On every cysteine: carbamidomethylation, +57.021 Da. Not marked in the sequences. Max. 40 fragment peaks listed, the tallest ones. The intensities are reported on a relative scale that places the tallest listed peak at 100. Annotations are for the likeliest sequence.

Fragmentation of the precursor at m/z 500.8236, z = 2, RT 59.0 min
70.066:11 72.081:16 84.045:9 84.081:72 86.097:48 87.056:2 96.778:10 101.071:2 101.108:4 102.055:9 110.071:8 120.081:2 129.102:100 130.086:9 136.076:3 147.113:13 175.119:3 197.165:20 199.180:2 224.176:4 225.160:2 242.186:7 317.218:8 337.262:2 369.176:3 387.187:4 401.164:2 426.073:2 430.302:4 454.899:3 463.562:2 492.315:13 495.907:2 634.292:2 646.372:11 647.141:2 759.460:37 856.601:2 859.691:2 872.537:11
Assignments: y1 +K (147.11) | y3 +GI (317.22) | y4 +L (430.30) | y6 +SE (646.37) | y7 +L (759.46) | y8 +I (872.54) | b2 +KI (242.19) | y1-H2O (129.10) | y1-NH3 (130.09) | b2-H2O (224.18) | b2-NH3 (225.16) | b3-H2O (337.26) | a1 (101.11) | p-NH3²⁺ (492.32) | int SELG (387.19) | immonium E-H2O (84.05) | immonium K-NH3 (84.08) | immonium L/I (86.10) | immonium E (102.06)
Peptide: KILSELGIK - confident
Modifications: none
Chemical formula: C46H85N11O13
Calculated monoisotopic mass: 999.6328 Da
Matched intensity: 78%
Backbone bonds with an ion: 6 of 8
Species: Bacillus subtilis
Observed mass: 999.633 Da

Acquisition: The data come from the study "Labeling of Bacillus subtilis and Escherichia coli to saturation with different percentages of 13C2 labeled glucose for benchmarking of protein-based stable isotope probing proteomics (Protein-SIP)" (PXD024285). Species in the dataset: Escherichia coli and Bacillus subtilis subsp. subtilis 6051-HGW. Sample conditions: strain: ATCC 6051; material: cells; medium: Bacillus minimal medium with glucose; treatment: glucose-2-13C labeling; dose: 0% 13C2 glucose (natural abundance). Proteolysis: trypsin. Precursors were fragmented using HCD; instrument: Q Exactive Plus.